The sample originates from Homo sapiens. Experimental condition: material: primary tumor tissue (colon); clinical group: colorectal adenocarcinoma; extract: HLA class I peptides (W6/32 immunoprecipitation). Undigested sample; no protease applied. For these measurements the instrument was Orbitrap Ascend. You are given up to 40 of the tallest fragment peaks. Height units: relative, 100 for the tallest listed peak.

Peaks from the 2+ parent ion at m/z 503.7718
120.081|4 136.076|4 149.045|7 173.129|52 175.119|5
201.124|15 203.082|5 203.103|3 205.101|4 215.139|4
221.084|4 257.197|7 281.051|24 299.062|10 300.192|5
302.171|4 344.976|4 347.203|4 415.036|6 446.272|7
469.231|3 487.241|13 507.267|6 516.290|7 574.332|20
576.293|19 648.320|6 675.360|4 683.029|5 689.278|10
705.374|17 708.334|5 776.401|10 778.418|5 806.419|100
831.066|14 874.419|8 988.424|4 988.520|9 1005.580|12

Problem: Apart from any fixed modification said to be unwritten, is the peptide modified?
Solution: Modifications to report: none.

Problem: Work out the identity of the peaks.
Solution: 806.419 [y7], 173.129 [a2], 574.332 [y5], 705.374 [y6], 201.124 [b2], 446.272 [y4], 175.119 [y1], 347.203 [y3], 302.171 [b3]

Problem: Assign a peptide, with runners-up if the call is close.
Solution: {"TVTMQVTAR": "very strong, 99%"}

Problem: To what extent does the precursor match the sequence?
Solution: The computed m/z is 503.7711; the error is therefore +1.3 ppm.

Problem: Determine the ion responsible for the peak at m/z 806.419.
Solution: That's y7 at m/z 806.419, in other words the last 7 residues (TMQVTAR), charge 1+.

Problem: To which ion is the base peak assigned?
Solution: m/z: 806.419 | Ion: y7 | Description: the last 7 residues (TMQVTAR), charge 1+